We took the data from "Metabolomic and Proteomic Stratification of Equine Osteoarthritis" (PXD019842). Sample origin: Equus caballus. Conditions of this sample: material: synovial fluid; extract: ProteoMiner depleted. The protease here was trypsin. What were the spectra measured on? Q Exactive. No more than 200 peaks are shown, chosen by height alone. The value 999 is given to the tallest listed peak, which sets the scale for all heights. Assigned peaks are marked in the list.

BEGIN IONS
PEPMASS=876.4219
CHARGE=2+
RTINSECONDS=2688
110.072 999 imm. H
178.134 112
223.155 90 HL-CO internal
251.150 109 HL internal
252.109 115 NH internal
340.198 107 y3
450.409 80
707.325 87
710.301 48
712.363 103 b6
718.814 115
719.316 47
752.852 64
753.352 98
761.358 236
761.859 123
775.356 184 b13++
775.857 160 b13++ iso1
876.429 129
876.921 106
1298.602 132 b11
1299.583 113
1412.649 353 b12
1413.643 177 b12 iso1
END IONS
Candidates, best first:
1. LPESERLPC(+57.02)SENHLA	moderate, 80%
Precursor neutral mass: 1750.829 Da